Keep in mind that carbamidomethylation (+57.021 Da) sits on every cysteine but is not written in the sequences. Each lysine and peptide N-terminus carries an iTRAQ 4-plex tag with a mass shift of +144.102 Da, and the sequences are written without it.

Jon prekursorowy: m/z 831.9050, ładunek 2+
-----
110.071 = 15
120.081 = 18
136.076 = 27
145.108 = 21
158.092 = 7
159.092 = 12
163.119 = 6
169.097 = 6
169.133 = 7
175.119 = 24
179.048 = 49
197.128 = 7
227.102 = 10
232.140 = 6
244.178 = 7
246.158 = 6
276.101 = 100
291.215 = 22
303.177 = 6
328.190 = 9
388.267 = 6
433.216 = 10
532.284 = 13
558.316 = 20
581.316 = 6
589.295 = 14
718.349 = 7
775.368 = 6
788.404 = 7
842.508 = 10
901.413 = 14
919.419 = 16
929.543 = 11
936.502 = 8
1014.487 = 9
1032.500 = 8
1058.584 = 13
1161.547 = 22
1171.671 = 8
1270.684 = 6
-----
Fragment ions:
179.048	y1 +C
276.101	y2 +P
244.178	b1 +V
558.316	b3 +WQ
718.349	b4 +C
775.368	b5 +G
919.419	b7 +GS
1032.500	b8 +L
1161.547	b9 +E
901.413	b7-H2O
1014.487	b8-H2O
159.092	immonium W
145.108	cleaved tag
Putative IDs:
1. VWQCGGSLEIIPC - 0.99
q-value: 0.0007
Residues whose order the peaks leave open: W2-Q3, G6-S7

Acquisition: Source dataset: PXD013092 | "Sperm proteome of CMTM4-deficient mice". Organism of origin: Mus musculus. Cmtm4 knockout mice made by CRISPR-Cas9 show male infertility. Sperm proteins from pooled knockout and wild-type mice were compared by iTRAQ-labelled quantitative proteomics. Conditions of this sample: material: sperm; itraq mix: Cmtm4 knockout and wild type. The protease used was trypsin. Note that the instrument was Q Exactive.